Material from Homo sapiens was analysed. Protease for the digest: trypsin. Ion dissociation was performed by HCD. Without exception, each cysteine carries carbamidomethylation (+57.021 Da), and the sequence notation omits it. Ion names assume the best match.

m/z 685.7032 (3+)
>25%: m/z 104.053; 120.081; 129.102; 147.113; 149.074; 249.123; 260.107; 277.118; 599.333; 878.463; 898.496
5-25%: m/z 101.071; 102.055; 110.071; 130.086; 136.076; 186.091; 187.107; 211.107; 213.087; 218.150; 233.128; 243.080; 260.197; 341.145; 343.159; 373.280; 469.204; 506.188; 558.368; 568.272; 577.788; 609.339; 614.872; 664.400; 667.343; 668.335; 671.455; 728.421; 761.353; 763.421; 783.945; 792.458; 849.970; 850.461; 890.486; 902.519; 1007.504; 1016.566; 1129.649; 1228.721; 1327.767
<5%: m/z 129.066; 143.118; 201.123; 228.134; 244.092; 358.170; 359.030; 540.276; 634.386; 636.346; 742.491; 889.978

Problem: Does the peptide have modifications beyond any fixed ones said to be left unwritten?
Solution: None.

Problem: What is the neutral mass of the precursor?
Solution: That works out to 2054.088 Da: (m/z − 1.00728) × 3.

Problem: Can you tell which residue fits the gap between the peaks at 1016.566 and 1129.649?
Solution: The observed gap, 113.083, agrees with the residue mass of leucine or isoleucine (L/I), 113.084.

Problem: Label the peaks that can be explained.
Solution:
ion	m/z
imm(Q)	101.07
imm(M)	104.05
y1-H2O	129.10
y1-NH3	130.09
y1	147.11
b2-NH3	243.08
b2	260.11
internal-QPD	341.15
internal-QPDQ	469.20
y5	558.37
internal-PDQQV	568.27
y16+++	599.33
y11++	614.87
y12++	664.40
internal-PDQQVV	667.34
y6	671.46
y13++	728.42
y7	742.49
y14-NH3++	783.95
y14++	792.46
y15++	849.97
y16-NH3++	889.98
y16-NH3++ isotope	890.49
y16++	898.50
y8	902.52
y9	1016.57
y10	1129.65
y11	1228.72

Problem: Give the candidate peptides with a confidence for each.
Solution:
  MQPDQQVVINCAIVRGVK, 0.99